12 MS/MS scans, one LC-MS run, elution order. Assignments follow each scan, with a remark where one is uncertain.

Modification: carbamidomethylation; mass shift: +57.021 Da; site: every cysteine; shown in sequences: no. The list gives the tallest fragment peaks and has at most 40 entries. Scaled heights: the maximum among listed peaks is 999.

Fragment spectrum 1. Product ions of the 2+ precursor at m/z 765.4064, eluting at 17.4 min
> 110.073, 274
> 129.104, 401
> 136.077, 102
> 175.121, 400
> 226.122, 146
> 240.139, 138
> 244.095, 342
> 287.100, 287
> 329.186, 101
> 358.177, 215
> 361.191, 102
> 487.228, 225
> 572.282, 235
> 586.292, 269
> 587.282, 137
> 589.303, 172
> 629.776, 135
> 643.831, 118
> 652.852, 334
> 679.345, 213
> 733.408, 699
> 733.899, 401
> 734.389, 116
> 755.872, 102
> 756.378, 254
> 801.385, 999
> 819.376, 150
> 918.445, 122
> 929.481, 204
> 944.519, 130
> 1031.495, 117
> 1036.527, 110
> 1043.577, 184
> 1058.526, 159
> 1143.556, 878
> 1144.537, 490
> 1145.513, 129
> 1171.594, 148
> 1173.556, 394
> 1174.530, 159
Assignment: SRQDVYGPQPQVR - likely
Matched peaks:
> 110.073, 274 "?"
> 129.104, 401 "?"
> 136.077, 102 "Imm-Y"
> 175.121, 400 "y1"
> 226.122, 146 "?"
> 240.139, 138 "?"
> 244.095, 342 "?"
> 287.100, 287 "?"
> 329.186, 101 "?"
> 358.177, 215 "?"
> 361.191, 102 "?"
> 487.228, 225 "b4"
> 572.282, 235 "?"
> 586.292, 269 "b5"
> 587.282, 137 "?"
> 589.303, 172 "?"
> 629.776, 135 "?"
> 643.831, 118 "y11(2+)"
> 652.852, 334 "?"
> 679.345, 213 "?"
> 733.408, 699 "?"
> 733.899, 401 "?"
> 734.389, 116 "?"
> 755.872, 102 "?"
> 756.378, 254 "p-H2O(2+)"
> 801.385, 999 "?"
> 819.376, 150 "?"
> 918.445, 122 "?"
> 929.481, 204 "?"
> 944.519, 130 "?"
> 1031.495, 117 "b9"
> 1036.527, 110 "?"
> 1043.577, 184 "y9"
> 1058.526, 159 "?"
> 1143.556, 878 "?"
> 1144.537, 490 "?"
> 1145.513, 129 "?"
> 1171.594, 148 "?"
> 1173.556, 394 "?"
> 1174.530, 159 "?"

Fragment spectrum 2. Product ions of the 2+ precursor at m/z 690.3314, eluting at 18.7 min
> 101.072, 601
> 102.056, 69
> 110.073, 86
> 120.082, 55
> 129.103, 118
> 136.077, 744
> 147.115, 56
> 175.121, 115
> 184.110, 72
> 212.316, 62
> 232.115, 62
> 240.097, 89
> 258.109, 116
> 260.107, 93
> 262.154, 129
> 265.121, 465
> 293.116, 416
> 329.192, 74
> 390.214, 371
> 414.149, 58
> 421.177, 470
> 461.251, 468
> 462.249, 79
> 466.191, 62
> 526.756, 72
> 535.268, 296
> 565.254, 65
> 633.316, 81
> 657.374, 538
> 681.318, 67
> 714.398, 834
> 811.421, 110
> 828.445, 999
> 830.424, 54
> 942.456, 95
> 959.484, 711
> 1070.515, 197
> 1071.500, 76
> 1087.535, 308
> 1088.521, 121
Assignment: YEQMNGPVAGASR - confident
Calculated monoisotopic mass: 1378.6299 Da
Matched peaks:
> 101.072, 601 "Imm-Q"
> 102.056, 69 "Imm-E"
> 110.073, 86 "?"
> 120.082, 55 "?"
> 129.103, 118 "?"
> 136.077, 744 "Imm-Y"
> 147.115, 56 "?"
> 175.121, 115 "y1"
> 184.110, 72 "?"
> 212.316, 62 "?"
> 232.115, 62 "int(QM-CO)"
> 240.097, 89 "?"
> 258.109, 116 "int(EQ)"
> 260.107, 93 "int(QM)"
> 262.154, 129 "y2"
> 265.121, 465 "a2"
> 293.116, 416 "b2"
> 329.192, 74 "y7(2+)"
> 390.214, 371 "y4"
> 414.149, 58 "?"
> 421.177, 470 "b3"
> 461.251, 468 "y5"
> 462.249, 79 "?"
> 466.191, 62 "?"
> 526.756, 72 "?"
> 535.268, 296 "y11-H2O(2+)"
> 565.254, 65 "?"
> 633.316, 81 "?"
> 657.374, 538 "y7"
> 681.318, 67 "p-H2O(2+)"
> 714.398, 834 "y8"
> 811.421, 110 "y9-NH3"
> 828.445, 999 "y9"
> 830.424, 54 "?"
> 942.456, 95 "y10-NH3"
> 959.484, 711 "y10"
> 1070.515, 197 "y11-NH3"
> 1071.500, 76 "?"
> 1087.535, 308 "y11"
> 1088.521, 121 "?"

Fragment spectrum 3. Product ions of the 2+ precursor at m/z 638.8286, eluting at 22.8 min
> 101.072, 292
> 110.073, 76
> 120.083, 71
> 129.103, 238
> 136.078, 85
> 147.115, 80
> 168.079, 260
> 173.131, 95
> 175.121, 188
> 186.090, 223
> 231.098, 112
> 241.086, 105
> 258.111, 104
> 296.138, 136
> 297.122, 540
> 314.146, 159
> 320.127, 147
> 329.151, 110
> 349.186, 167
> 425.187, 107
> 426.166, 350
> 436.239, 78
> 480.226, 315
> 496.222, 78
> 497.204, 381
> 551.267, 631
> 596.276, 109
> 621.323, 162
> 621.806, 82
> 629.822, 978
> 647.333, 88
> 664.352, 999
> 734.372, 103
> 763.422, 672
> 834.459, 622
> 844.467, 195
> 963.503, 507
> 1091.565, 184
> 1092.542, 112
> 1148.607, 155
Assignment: QGQEAVLAMSSR - confident
Calculated monoisotopic mass: 1275.6241 Da
Matched peaks:
> 101.072, 292 "a1"
> 110.073, 76 "?"
> 120.083, 71 "?"
> 129.103, 238 "?"
> 136.078, 85 "?"
> 147.115, 80 "?"
> 168.079, 260 "b2-H2O"
> 173.131, 95 "?"
> 175.121, 188 "y1"
> 186.090, 223 "b2"
> 231.098, 112 "?"
> 241.086, 105 "?"
> 258.111, 104 "int(QE)"
> 296.138, 136 "b3-H2O"
> 297.122, 540 "b3-NH3"
> 314.146, 159 "b3"
> 320.127, 147 "?"
> 329.151, 110 "int(QEA)"
> 349.186, 167 "y3"
> 425.187, 107 "b4-H2O"
> 426.166, 350 "b4-NH3"
> 436.239, 78 "?"
> 480.226, 315 "y4"
> 496.222, 78 "b5-H2O"
> 497.204, 381 "b5-NH3"
> 551.267, 631 "y5"
> 596.276, 109 "b6-NH3"
> 621.323, 162 "?"
> 621.806, 82 "?"
> 629.822, 978 "p-H2O(2+)"
> 647.333, 88 "?"
> 664.352, 999 "y6"
> 734.372, 103 "?"
> 763.422, 672 "y7"
> 834.459, 622 "y8"
> 844.467, 195 "?"
> 963.503, 507 "y9"
> 1091.565, 184 "y10"
> 1092.542, 112 "?"
> 1148.607, 155 "?"

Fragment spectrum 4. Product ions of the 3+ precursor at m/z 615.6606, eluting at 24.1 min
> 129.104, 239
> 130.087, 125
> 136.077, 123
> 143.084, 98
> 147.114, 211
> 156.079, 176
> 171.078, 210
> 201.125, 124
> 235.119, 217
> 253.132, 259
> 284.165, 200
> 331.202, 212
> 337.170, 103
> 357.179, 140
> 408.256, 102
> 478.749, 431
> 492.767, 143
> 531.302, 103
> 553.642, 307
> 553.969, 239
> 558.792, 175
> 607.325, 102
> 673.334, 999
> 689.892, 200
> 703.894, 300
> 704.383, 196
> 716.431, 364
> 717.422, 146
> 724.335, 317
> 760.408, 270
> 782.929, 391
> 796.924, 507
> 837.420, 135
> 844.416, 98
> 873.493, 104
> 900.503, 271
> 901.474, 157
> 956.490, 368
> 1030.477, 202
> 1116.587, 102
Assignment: ADFREPNAEVPRPIPH - probable
Calculated monoisotopic mass: 1843.9329 Da
Matched peaks:
> 129.104, 239 "?"
> 130.087, 125 "?"
> 136.077, 123 "?"
> 143.084, 98 "?"
> 147.114, 211 "?"
> 156.079, 176 "y1"
> 171.078, 210 "?"
> 201.125, 124 "?"
> 235.119, 217 "?"
> 253.132, 259 "y2"
> 284.165, 200 "?"
> 331.202, 212 "?"
> 337.170, 103 "?"
> 357.179, 140 "?"
> 408.256, 102 "y7(2+)"
> 478.749, 431 "?"
> 492.767, 143 "?"
> 531.302, 103 "?"
> 553.642, 307 "y14(3+)"
> 553.969, 239 "?"
> 558.792, 175 "?"
> 607.325, 102 "?"
> 673.334, 999 "?"
> 689.892, 200 "?"
> 703.894, 300 "?"
> 704.383, 196 "?"
> 716.431, 364 "y6"
> 717.422, 146 "?"
> 724.335, 317 "?"
> 760.408, 270 "?"
> 782.929, 391 "?"
> 796.924, 507 "b14(2+)"
> 837.420, 135 "?"
> 844.416, 98 "?"
> 873.493, 104 "?"
> 900.503, 271 "?"
> 901.474, 157 "?"
> 956.490, 368 "?"
> 1030.477, 202 "b9"
> 1116.587, 102 "?"

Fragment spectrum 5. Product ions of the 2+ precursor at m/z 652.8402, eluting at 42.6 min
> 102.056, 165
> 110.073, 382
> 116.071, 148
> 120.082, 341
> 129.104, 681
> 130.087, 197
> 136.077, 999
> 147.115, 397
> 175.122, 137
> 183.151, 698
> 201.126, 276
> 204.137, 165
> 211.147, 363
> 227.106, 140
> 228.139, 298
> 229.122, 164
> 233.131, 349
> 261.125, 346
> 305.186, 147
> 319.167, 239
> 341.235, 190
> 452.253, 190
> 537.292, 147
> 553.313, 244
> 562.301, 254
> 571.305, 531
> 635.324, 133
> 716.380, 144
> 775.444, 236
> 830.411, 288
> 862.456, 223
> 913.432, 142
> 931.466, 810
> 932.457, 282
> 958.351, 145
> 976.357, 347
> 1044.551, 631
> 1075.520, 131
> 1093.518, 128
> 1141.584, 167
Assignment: YPLTNYTFGTK - confident
Calculated monoisotopic mass: 1303.6449 Da
Matched peaks:
> 102.056, 165 "?"
> 110.073, 382 "?"
> 116.071, 148 "?"
> 120.082, 341 "Imm-F"
> 129.104, 681 "y1-H2O"
> 130.087, 197 "y1-NH3"
> 136.077, 999 "Imm-Y"
> 147.115, 397 "y1"
> 175.122, 137 "?"
> 183.151, 698 "int(PL-CO)"
> 201.126, 276 "?"
> 204.137, 165 "?"
> 211.147, 363 "int(PL)"
> 227.106, 140 "?"
> 228.139, 298 "?"
> 229.122, 164 "?"
> 233.131, 349 "a2"
> 261.125, 346 "b2"
> 305.186, 147 "y3"
> 319.167, 239 "?"
> 341.235, 190 "?"
> 452.253, 190 "y4"
> 537.292, 147 "?"
> 553.313, 244 "y5"
> 562.301, 254 "y10-H2O(2+)"
> 571.305, 531 "y10(2+)"
> 635.324, 133 "?"
> 716.380, 144 "y6"
> 775.444, 236 "?"
> 830.411, 288 "y7"
> 862.456, 223 "?"
> 913.432, 142 "?"
> 931.466, 810 "y8"
> 932.457, 282 "?"
> 958.351, 145 "?"
> 976.357, 347 "?"
> 1044.551, 631 "y9"
> 1075.520, 131 "?"
> 1093.518, 128 "?"
> 1141.584, 167 "y10"

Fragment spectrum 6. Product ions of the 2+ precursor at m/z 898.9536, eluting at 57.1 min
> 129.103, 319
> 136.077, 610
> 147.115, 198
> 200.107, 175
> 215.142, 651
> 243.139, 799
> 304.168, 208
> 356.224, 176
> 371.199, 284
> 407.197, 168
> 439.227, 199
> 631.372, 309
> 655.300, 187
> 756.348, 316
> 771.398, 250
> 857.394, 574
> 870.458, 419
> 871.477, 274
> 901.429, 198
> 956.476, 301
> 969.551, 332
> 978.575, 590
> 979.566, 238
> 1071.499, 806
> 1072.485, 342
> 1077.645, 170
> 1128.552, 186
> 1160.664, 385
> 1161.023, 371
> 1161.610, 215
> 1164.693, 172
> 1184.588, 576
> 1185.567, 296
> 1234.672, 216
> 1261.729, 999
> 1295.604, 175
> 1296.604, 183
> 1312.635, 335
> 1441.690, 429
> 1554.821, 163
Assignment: EIIEQLDVTTSEYEK - confident
Calculated monoisotopic mass: 1795.8727 Da
Matched peaks:
> 129.103, 319 "y1-H2O"
> 136.077, 610 "Imm-Y"
> 147.115, 198 "y1"
> 200.107, 175 "?"
> 215.142, 651 "a2"
> 243.139, 799 "b2"
> 304.168, 208 "?"
> 356.224, 176 "b3"
> 371.199, 284 "int(IEQ)"
> 407.197, 168 "?"
> 439.227, 199 "y3"
> 631.372, 309 "?"
> 655.300, 187 "y5"
> 756.348, 316 "y6"
> 771.398, 250 "?"
> 857.394, 574 "y7"
> 870.458, 419 "?"
> 871.477, 274 "?"
> 901.429, 198 "?"
> 956.476, 301 "y8"
> 969.551, 332 "?"
> 978.575, 590 "?"
> 979.566, 238 "?"
> 1071.499, 806 "y9"
> 1072.485, 342 "?"
> 1077.645, 170 "?"
> 1128.552, 186 "?"
> 1160.664, 385 "?"
> 1161.023, 371 "?"
> 1161.610, 215 "?"
> 1164.693, 172 "?"
> 1184.588, 576 "y10"
> 1185.567, 296 "?"
> 1234.672, 216 "?"
> 1261.729, 999 "?"
> 1295.604, 175 "y11-NH3"
> 1296.604, 183 "y11-NH3 13C"
> 1312.635, 335 "y11"
> 1441.690, 429 "y12"
> 1554.821, 163 "?"

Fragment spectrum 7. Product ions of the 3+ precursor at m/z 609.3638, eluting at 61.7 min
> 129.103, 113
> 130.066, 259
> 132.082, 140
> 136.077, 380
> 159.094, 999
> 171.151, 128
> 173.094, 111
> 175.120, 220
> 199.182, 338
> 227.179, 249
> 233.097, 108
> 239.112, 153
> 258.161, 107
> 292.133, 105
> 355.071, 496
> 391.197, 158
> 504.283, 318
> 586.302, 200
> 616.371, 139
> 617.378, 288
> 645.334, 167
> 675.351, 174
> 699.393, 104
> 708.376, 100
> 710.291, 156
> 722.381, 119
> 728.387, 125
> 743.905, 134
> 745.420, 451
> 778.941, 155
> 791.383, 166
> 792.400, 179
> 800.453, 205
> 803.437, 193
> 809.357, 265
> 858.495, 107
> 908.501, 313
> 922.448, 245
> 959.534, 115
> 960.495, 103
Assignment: ILLAELEQLKGQGK[Carbamyl]SR - unlikely
Matched peaks:
> 129.103, 113 "?"
> 130.066, 259 "?"
> 132.082, 140 "?"
> 136.077, 380 "?"
> 159.094, 999 "?"
> 171.151, 128 "?"
> 173.094, 111 "?"
> 175.120, 220 "y1"
> 199.182, 338 "a2"
> 227.179, 249 "b2"
> 233.097, 108 "?"
> 239.112, 153 "?"
> 258.161, 107 "?"
> 292.133, 105 "?"
> 355.071, 496 "?"
> 391.197, 158 "?"
> 504.283, 318 "?"
> 586.302, 200 "?"
> 616.371, 139 "?"
> 617.378, 288 "?"
> 645.334, 167 "?"
> 675.351, 174 "y6"
> 699.393, 104 "?"
> 708.376, 100 "y12(2+)"
> 710.291, 156 "?"
> 722.381, 119 "?"
> 728.387, 125 "?"
> 743.905, 134 "y13(2+)"
> 745.420, 451 "?"
> 778.941, 155 "?"
> 791.383, 166 "?"
> 792.400, 179 "?"
> 800.453, 205 "y14(2+)"
> 803.437, 193 "y7"
> 809.357, 265 "?"
> 858.495, 107 "?"
> 908.501, 313 "?"
> 922.448, 245 "?"
> 959.534, 115 "?"
> 960.495, 103 "?"

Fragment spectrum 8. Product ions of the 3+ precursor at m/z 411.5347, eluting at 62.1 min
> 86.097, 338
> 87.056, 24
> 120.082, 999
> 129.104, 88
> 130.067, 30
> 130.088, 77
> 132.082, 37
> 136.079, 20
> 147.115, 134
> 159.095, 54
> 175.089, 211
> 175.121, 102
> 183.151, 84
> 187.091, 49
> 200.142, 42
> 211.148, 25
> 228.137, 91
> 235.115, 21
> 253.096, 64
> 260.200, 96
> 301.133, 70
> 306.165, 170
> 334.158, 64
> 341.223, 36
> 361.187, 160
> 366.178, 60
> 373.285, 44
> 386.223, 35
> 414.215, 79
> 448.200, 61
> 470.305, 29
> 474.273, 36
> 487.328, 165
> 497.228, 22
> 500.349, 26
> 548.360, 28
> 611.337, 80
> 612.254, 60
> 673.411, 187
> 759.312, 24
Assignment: DHLMDFLADR - confident
Calculated monoisotopic mass: 1231.5656 Da
Matched peaks:
> 86.097, 338 "Imm-L/I"
> 87.056, 24 "?"
> 120.082, 999 "Imm-F"
> 129.104, 88 "?"
> 130.067, 30 "?"
> 130.088, 77 "?"
> 132.082, 37 "?"
> 136.079, 20 "?"
> 147.115, 134 "?"
> 159.095, 54 "?"
> 175.089, 211 "?"
> 175.121, 102 "y1"
> 183.151, 84 "?"
> 187.091, 49 "?"
> 200.142, 42 "?"
> 211.148, 25 "?"
> 228.137, 91 "?"
> 235.115, 21 "?"
> 253.096, 64 "b2"
> 260.200, 96 "?"
> 301.133, 70 "?"
> 306.165, 170 "?"
> 334.158, 64 "?"
> 341.223, 36 "?"
> 361.187, 160 "y3"
> 366.178, 60 "b3"
> 373.285, 44 "?"
> 386.223, 35 "?"
> 414.215, 79 "?"
> 448.200, 61 "?"
> 470.305, 29 "?"
> 474.273, 36 "y4"
> 487.328, 165 "?"
> 497.228, 22 "b4"
> 500.349, 26 "?"
> 548.360, 28 "?"
> 611.337, 80 "?"
> 612.254, 60 "b5"
> 673.411, 187 "?"
> 759.312, 24 "b6"

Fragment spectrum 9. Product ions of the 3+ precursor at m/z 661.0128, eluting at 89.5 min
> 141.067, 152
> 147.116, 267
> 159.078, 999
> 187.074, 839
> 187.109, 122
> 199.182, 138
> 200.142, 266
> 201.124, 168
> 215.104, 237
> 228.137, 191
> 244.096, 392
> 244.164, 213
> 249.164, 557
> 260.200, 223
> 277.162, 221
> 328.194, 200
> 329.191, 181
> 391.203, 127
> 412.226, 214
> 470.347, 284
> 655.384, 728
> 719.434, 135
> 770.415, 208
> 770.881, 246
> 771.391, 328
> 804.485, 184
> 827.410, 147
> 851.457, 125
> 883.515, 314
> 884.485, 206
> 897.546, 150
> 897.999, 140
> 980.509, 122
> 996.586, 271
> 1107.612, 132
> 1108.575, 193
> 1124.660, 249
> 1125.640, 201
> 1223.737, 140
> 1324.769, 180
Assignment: VDLLSDMVQEHDEPILK - probable
Calculated monoisotopic mass: 1979.9874 Da
Matched peaks:
> 141.067, 152 "?"
> 147.116, 267 "y1"
> 159.078, 999 "?"
> 187.074, 839 "?"
> 187.109, 122 "a2"
> 199.182, 138 "?"
> 200.142, 266 "?"
> 201.124, 168 "?"
> 215.104, 237 "b2"
> 228.137, 191 "?"
> 244.096, 392 "?"
> 244.164, 213 "?"
> 249.164, 557 "?"
> 260.200, 223 "y2"
> 277.162, 221 "?"
> 328.194, 200 "b3"
> 329.191, 181 "?"
> 391.203, 127 "?"
> 412.226, 214 "?"
> 470.347, 284 "y4"
> 655.384, 728 "?"
> 719.434, 135 "?"
> 770.415, 208 "?"
> 770.881, 246 "y13(2+)"
> 771.391, 328 "?"
> 804.485, 184 "?"
> 827.410, 147 "y14(2+)"
> 851.457, 125 "y7"
> 883.515, 314 "?"
> 884.485, 206 "?"
> 897.546, 150 "?"
> 897.999, 140 "?"
> 980.509, 122 "y8"
> 996.586, 271 "?"
> 1107.612, 132 "?"
> 1108.575, 193 "y9"
> 1124.660, 249 "?"
> 1125.640, 201 "?"
> 1223.737, 140 "?"
> 1324.769, 180 "?"

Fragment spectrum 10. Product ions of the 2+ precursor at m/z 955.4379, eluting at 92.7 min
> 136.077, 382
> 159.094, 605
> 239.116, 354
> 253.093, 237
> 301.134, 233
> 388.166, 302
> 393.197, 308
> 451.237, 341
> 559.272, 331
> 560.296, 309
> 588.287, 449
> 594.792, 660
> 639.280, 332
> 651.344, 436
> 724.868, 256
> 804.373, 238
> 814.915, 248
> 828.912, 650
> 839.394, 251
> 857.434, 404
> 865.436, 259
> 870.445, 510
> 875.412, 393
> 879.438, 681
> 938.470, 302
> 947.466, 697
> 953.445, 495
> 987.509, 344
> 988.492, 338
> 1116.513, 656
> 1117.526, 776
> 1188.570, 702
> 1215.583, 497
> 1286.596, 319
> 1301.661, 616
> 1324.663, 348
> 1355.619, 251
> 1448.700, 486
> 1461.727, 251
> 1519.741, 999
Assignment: DHSVAESLNYVASWNMS - probable
Calculated monoisotopic mass: 1908.8312 Da
Matched peaks:
> 136.077, 382 "Imm-Y"
> 159.094, 605 "Imm-W"
> 239.116, 354 "?"
> 253.093, 237 "b2"
> 301.134, 233 "?"
> 388.166, 302 "int(SWN)"
> 393.197, 308 "?"
> 451.237, 341 "?"
> 559.272, 331 "?"
> 560.296, 309 "?"
> 588.287, 449 "?"
> 594.792, 660 "?"
> 639.280, 332 "b6"
> 651.344, 436 "?"
> 724.868, 256 "?"
> 804.373, 238 "?"
> 814.915, 248 "?"
> 828.912, 650 "?"
> 839.394, 251 "b8"
> 857.434, 404 "?"
> 865.436, 259 "?"
> 870.445, 510 "?"
> 875.412, 393 "?"
> 879.438, 681 "?"
> 938.470, 302 "?"
> 947.466, 697 "?"
> 953.445, 495 "b9"
> 987.509, 344 "?"
> 988.492, 338 "?"
> 1116.513, 656 "b10"
> 1117.526, 776 "b10 13C"
> 1188.570, 702 "?"
> 1215.583, 497 "b11"
> 1286.596, 319 "b12"
> 1301.661, 616 "?"
> 1324.663, 348 "?"
> 1355.619, 251 "b13-H2O"
> 1448.700, 486 "?"
> 1461.727, 251 "?"
> 1519.741, 999 "?"

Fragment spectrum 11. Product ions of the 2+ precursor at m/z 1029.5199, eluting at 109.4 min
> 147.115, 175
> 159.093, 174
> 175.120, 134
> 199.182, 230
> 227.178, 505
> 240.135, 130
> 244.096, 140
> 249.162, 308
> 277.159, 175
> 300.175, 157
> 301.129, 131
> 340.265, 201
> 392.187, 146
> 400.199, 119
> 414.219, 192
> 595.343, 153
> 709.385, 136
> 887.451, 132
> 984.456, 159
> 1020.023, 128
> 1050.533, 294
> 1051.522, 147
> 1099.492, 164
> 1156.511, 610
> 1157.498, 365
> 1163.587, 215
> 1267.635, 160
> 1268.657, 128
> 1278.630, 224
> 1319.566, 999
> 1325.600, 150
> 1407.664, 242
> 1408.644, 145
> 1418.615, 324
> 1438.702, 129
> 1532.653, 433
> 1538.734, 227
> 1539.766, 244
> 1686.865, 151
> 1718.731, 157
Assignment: ILLWNVYGDCDNYATLK - confident
Calculated monoisotopic mass: 2056.9928 Da
Matched peaks:
> 147.115, 175 "y1"
> 159.093, 174 "Imm-W"
> 175.120, 134 "?"
> 199.182, 230 "a2"
> 227.178, 505 "b2"
> 240.135, 130 "?"
> 244.096, 140 "?"
> 249.162, 308 "?"
> 277.159, 175 "?"
> 300.175, 157 "int(LW)"
> 301.129, 131 "int(WN)"
> 340.265, 201 "b3"
> 392.187, 146 "?"
> 400.199, 119 "int(WNV)"
> 414.219, 192 "int(LWN)"
> 595.343, 153 "y5"
> 709.385, 136 "y6"
> 887.451, 132 "?"
> 984.456, 159 "y8"
> 1020.023, 128 "?"
> 1050.533, 294 "?"
> 1051.522, 147 "?"
> 1099.492, 164 "y9"
> 1156.511, 610 "y10"
> 1157.498, 365 "?"
> 1163.587, 215 "?"
> 1267.635, 160 "?"
> 1268.657, 128 "?"
> 1278.630, 224 "?"
> 1319.566, 999 "y11"
> 1325.600, 150 "?"
> 1407.664, 242 "?"
> 1408.644, 145 "?"
> 1418.615, 324 "y12"
> 1438.702, 129 "?"
> 1532.653, 433 "y13"
> 1538.734, 227 "?"
> 1539.766, 244 "?"
> 1686.865, 151 "?"
> 1718.731, 157 "y14"

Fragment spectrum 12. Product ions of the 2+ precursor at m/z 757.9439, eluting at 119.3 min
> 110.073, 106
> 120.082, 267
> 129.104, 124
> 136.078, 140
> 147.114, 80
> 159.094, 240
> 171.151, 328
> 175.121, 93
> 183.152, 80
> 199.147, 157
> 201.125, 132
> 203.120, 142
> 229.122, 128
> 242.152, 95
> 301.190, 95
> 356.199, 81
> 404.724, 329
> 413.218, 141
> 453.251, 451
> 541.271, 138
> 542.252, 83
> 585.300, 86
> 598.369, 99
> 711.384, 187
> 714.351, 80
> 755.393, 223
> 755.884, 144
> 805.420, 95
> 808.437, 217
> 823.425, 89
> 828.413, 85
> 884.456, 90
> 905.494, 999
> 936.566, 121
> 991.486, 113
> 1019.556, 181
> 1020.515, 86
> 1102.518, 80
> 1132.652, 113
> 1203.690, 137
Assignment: TPIAGLDNINVFLK - possible
Matched peaks:
> 110.073, 106 "?"
> 120.082, 267 "Imm-F"
> 129.104, 124 "y1-H2O"
> 136.078, 140 "?"
> 147.114, 80 "y1"
> 159.094, 240 "?"
> 171.151, 328 "?"
> 175.121, 93 "?"
> 183.152, 80 "?"
> 199.147, 157 "?"
> 201.125, 132 "?"
> 203.120, 142 "?"
> 229.122, 128 "?"
> 242.152, 95 "?"
> 301.190, 95 "?"
> 356.199, 81 "?"
> 404.724, 329 "?"
> 413.218, 141 "?"
> 453.251, 451 "?"
> 541.271, 138 "?"
> 542.252, 83 "?"
> 585.300, 86 "?"
> 598.369, 99 "?"
> 711.384, 187 "?"
> 714.351, 80 "?"
> 755.393, 223 "?"
> 755.884, 144 "?"
> 805.420, 95 "?"
> 808.437, 217 "?"
> 823.425, 89 "?"
> 828.413, 85 "?"
> 884.456, 90 "?"
> 905.494, 999 "?"
> 936.566, 121 "?"
> 991.486, 113 "?"
> 1019.556, 181 "?"
> 1020.515, 86 "?"
> 1102.518, 80 "?"
> 1132.652, 113 "y10"
> 1203.690, 137 "y11"

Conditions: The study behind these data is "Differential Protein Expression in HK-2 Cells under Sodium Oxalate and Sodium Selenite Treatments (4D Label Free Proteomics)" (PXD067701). The sample material stems from Homo sapiens. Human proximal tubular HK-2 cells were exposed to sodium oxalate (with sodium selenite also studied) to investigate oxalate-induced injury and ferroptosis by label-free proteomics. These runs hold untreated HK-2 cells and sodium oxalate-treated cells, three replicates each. Recorded for this sample: strain: HK-2; material: cells. Digestion enzyme: trypsin. Acquisition details: instrument Q Exactive, fragmentation HCD.